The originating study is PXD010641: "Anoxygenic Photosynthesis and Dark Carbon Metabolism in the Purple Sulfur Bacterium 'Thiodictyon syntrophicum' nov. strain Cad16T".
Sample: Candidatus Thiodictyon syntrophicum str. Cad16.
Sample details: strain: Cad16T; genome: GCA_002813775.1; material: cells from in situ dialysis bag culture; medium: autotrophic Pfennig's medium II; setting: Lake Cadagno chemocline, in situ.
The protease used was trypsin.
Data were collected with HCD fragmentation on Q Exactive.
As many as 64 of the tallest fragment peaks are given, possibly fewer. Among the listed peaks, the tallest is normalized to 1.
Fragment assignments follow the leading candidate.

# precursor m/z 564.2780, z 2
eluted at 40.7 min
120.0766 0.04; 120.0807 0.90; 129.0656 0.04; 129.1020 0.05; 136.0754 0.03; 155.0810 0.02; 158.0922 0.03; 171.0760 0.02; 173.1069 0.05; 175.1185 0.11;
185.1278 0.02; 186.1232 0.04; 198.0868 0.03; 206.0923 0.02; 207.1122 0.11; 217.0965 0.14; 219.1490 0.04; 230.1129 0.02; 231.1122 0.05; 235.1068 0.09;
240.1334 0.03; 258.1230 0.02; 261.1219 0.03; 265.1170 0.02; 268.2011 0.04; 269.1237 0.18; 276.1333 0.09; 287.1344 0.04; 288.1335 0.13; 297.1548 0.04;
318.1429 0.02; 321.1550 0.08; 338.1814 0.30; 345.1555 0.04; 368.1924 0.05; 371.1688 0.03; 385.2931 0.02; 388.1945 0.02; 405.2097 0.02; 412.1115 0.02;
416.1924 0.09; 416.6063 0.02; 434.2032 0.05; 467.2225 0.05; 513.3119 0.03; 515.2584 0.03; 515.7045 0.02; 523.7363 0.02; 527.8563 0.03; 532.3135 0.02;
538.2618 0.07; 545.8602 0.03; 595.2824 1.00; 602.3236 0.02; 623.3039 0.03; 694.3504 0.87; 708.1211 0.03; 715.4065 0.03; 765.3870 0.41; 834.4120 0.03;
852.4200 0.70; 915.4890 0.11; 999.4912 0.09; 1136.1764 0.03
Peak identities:
120.0807,imm(F)
129.0656,b2
136.0754,imm(Y)
158.0922,y1-NH3
175.1185,y1
207.1122,int FS-CO
217.0965,int FS-H2O
235.1068,int FS
258.1230,b3-H2O
276.1333,b3
321.1550,y2-NH3
338.1814,y2
345.1555,b4-H2O
405.2097,int FSAV
416.1924,b5-H2O
434.2032,b5
467.2225,y3
515.2584,b6-H2O
538.2618,y4
595.2824,y5
694.3504,y6
765.3870,y7
834.4120,y8-H2O
852.4200,y8
999.4912,y9
Interpretation: GAFSAVGAEYR [high]
Explained intensity: 78%
Bond coverage: 9 of 10
Protein match: Large ribosomal subunit protein uL10 (rplJ, A0A2K8U631)
Taxon: Candidatus Thiodictyon